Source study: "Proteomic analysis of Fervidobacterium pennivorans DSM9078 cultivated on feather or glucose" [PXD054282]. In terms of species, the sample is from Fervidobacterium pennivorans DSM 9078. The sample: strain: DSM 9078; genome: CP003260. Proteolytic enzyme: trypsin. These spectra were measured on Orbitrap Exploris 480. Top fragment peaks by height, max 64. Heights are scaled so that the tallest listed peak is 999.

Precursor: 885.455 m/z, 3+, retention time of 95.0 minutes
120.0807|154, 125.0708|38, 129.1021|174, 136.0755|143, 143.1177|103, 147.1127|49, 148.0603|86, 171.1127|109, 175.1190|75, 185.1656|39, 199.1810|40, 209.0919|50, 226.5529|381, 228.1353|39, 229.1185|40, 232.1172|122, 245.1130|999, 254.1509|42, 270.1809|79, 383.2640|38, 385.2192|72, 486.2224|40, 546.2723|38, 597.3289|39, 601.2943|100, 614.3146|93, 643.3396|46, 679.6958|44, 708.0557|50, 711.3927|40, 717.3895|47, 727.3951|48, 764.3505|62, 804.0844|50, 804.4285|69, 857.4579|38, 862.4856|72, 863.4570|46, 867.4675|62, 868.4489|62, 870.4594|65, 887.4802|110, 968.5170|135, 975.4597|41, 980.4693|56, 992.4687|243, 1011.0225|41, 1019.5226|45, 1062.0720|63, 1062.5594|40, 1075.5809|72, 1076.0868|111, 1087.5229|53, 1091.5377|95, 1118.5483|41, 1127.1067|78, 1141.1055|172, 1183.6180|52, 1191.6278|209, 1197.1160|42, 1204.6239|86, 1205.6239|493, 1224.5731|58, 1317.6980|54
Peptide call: RLDTDYIDVLLLHRPDTLMEPE, almost certain
Modified residues: none
Molecular formula: C117H188N30O38S
Theoretical neutral mass: 2653.3422 Da
Bonds covered: 14 of 21
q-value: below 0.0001
Measured neutral mass: 2653.343 Da
Stretches of unproven order: R1-D3, T4-D5, I7-D8, H13-R14, P15-D16, T17-L18
Fragment assignments:
mz,ion
136.08,imm Y
148.06,y1
229.12,LD internal
245.11,y2
385.22,b3
546.27,b9++
601.29,b5
764.35,b6
862.49,b14++
968.52,b16++
992.47,b8
1075.58,b18++
1076.09,b18++ isotope
1091.54,b9
1141.11,b19++
1197.12,b20-NH3++
1204.62,b10
1205.62,b20++
1224.57,y10
1317.70,b11